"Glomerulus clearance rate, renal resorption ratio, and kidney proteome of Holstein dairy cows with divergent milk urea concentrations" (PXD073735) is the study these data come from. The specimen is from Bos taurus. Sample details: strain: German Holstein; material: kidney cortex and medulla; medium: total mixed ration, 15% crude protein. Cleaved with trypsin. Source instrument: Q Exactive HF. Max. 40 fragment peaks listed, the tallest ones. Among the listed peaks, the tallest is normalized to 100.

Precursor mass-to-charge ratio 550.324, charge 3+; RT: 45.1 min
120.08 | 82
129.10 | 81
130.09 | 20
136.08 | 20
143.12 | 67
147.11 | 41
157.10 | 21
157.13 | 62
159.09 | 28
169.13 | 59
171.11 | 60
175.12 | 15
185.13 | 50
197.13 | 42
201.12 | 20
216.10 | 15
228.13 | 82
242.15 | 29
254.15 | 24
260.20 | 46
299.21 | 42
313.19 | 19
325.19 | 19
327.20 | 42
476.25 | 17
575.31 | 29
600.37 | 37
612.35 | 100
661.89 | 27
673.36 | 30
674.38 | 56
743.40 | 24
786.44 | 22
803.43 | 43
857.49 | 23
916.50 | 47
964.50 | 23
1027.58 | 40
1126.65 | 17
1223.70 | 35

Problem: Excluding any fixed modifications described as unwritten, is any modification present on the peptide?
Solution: No, none to report.

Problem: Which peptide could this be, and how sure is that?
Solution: VAGVVPVGAAEVPKDIK
ID confidence: secure

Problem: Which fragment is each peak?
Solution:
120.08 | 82 ?
129.10 | 81 y1-18
130.09 | 20 y1-17
136.08 | 20 ?
143.12 | 67 a2
147.11 | 41 y1
157.10 | 21 ?
157.13 | 62 ?
159.09 | 28 ?
169.13 | 59 ?
171.11 | 60 b2
175.12 | 15 ?
185.13 | 50 ?
197.13 | 42 ?
201.12 | 20 ?
216.10 | 15 ?
228.13 | 82 b3
242.15 | 29 ?
254.15 | 24 int PVG
260.20 | 46 y2
299.21 | 42 a4
313.19 | 19 ?
325.19 | 19 int PVGA
327.20 | 42 b4
476.25 | 17 ?
575.31 | 29 ?
600.37 | 37 y5
612.35 | 100 y12^2+
661.89 | 27 y13^2+
673.36 | 30 ?
674.38 | 56 ?
743.40 | 24 ?
786.44 | 22 ?
803.43 | 43 ?
857.49 | 23 ?
916.50 | 47 ?
964.50 | 23 ?
1027.58 | 40 y10
1126.65 | 17 y11
1223.70 | 35 y12
Probably co-isolated: ALLEVVQSGGK (2+), giving b2 (185.13); y5 (476.25); y6 (575.31); y7 (674.38); y8 (803.43); y9 (916.50)